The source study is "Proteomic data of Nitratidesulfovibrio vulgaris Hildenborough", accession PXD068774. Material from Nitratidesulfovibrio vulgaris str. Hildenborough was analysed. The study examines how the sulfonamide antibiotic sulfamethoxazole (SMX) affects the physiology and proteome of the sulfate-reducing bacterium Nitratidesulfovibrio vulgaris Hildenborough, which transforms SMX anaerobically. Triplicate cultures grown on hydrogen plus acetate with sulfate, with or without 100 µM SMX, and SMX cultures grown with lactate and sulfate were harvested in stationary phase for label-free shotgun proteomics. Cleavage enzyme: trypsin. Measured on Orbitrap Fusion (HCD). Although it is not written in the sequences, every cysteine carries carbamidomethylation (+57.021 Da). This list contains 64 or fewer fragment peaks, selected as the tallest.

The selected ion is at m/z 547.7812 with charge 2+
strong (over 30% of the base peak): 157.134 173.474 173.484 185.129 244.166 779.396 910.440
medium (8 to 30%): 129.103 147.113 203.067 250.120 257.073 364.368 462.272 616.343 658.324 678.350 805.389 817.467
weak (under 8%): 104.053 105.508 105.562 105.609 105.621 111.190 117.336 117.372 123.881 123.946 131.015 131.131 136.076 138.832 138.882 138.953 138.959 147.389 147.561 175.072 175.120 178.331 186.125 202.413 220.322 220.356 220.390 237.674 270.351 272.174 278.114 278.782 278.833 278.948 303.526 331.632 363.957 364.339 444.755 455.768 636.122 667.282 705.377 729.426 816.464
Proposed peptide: AIMTTDAFPK, probability 99%
Molecular formula: C49H79N11O15S; Calculated mass: 1093.5478 Da; Intensity explained: 43%; Cleavages seen: 6 of 9; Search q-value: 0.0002; Protein match: Arginine biosynthesis bifunctional protein ArgJ (argJ, P62060); Position in protein: 142-151; Species: Nitratidesulfovibrio vulgaris; Order not fixed by the main ion series: A1-I2, T5-D6, A7-F8
Assigned peaks: y1 +K at 147.113, y2 +P at 244.166, y4 +AF at 462.272, y6 +TD at 678.350, y7 +T at 779.396, y8 +M at 910.440, b2 +AI at 185.129, y1-H2O at 129.103, a2 at 157.134, immonium M at 104.053